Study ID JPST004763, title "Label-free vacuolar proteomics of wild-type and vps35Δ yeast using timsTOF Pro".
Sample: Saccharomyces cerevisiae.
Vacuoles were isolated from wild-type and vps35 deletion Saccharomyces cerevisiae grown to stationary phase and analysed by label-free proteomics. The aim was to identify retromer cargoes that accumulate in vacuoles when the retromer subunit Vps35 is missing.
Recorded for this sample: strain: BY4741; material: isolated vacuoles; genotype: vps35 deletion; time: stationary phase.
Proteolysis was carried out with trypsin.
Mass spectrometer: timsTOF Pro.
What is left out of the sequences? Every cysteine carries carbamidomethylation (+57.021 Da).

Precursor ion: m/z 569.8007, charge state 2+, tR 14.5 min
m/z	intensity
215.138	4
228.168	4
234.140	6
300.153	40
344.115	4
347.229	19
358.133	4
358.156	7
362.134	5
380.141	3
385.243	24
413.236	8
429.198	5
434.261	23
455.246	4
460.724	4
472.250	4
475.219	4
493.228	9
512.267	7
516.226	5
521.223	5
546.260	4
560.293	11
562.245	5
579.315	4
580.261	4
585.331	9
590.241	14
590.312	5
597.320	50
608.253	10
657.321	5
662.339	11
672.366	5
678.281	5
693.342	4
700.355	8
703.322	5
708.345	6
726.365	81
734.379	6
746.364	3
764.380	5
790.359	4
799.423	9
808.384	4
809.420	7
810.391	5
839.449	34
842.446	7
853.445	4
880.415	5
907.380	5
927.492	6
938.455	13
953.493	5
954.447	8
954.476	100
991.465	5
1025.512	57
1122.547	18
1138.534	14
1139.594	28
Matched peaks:
234.140: y2
347.229: y3
434.261: y4
597.320: y5
726.365: y6
839.449: y7
954.476: y8
1025.512: y9
300.153: b3
413.236: b4
579.315: y5-H2O
708.345: y6-H2O
385.243: a4
429.198: internal-ADIE
493.228: internal-IEYS
521.223: internal-DIEY
Best match: LADIEYSISK (0.99)
Modifications: none
Source protein: Replication factor C subunit 3 (RFC3, P38629)
Taxon: Saccharomyces cerevisiae
Observed mass: 1137.587 Da
Order not shown by the fragments: S9-K10